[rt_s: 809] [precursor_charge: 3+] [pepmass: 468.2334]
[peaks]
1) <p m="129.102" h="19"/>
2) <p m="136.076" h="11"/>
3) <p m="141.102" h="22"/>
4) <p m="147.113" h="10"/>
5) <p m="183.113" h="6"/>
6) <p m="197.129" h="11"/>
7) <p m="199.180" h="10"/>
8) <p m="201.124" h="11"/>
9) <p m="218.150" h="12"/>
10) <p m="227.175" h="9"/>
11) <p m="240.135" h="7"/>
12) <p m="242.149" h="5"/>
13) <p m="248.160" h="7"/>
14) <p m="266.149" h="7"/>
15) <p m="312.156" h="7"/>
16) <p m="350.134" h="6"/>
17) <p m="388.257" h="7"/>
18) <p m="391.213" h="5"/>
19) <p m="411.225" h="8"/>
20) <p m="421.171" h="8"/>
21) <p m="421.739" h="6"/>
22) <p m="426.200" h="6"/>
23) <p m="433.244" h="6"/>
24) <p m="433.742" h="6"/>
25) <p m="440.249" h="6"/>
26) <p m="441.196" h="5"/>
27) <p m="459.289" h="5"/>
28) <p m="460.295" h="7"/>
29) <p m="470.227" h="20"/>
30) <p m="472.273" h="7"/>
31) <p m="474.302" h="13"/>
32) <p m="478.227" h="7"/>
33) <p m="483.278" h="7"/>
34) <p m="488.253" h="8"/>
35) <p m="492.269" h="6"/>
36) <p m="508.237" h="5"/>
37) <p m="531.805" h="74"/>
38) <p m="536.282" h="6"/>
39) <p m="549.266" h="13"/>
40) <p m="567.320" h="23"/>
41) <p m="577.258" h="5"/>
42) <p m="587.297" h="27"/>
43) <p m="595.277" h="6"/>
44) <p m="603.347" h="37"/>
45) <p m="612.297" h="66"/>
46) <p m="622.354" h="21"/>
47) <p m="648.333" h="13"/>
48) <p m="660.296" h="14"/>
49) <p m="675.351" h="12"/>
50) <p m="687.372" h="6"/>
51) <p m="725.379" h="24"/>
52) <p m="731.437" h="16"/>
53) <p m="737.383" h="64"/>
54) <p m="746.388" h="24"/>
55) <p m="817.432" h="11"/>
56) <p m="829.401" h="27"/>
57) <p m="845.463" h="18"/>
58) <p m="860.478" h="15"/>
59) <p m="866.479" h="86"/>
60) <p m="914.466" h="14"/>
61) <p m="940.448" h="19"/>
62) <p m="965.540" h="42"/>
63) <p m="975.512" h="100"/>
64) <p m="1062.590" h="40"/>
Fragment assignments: 129.102 = y1-H2O, 136.076 = Y immonium, 147.113 = y1, 240.135 = b2-H2O, 248.160 = y2, 411.225 = y3, 426.200 = b4-H2O, 508.237 = y4-NH3, 595.277 = y5-NH3, 612.297 = y5, 660.296 = b6-H2O, 725.379 = y6
Top candidate: EKGEYALSNYTK
Reliability: 0.90
Could also be: none in contention
PTMs: none | Monoisotopic mass: 1401.6776 Da | Bond coverage: 5 of 11 | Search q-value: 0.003 | Protein match: Aldehyde dehydrogenase domain-containing protein (PPAR00522_LOCUS17301, A0A7S0VE95) | Measured neutral mass: 1401.678 Da | Stretches of unproven order: E1-A6, S8-N9

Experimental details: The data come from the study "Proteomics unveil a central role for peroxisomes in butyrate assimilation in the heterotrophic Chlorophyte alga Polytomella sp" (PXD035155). The biological source of the sample is Polytomella sp. SAG 198.80. The protein sample was treated with trypsin for digestion. Analysis was carried out on Q Exactive HF.